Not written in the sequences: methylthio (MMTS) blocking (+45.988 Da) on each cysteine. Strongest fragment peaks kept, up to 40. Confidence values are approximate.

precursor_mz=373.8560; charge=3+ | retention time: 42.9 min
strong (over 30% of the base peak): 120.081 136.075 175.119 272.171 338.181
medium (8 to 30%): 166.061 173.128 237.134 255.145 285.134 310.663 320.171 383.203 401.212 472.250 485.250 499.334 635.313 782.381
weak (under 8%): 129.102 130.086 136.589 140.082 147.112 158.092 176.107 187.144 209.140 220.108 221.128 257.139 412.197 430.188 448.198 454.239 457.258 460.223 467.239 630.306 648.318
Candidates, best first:
* TVHFYAEPR: 99%
Mods: none
Chemical formula: C52H74N14O14
Monoisotopic mass: 1118.5509 Da
Intensity explained: 85%
Cleavages seen: 7 of 8
Measured neutral mass: 1118.546 Da
Residues the ladder does not order: T1-V2
Identified fragments: y1 175.119; y2 272.171; y2^2 136.589; y3 401.212; y4 472.250; y5 635.313; y6 782.381; y7^2 460.223; b3 338.181; b4 485.250; b5 648.318; y1-NH3 158.092; y2-NH3 255.145; y3-H2O 383.203; y4-H2O 454.239; b3-H2O 320.171; b4-H2O 467.239; b5-H2O 630.306; a2 173.128; a4 457.258; int(VH-CO) 209.140; int(VH) 237.134; int(HF-CO) 257.139; int(HF) 285.134; int(HFY) 448.198; immonium F 120.081; immonium Y 136.075

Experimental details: Organism of origin: Marchantia polymorpha. Cleaved with trypsin. The instrument in this experiment was Orbitrap Exploris 480; ions were fragmented by HCD.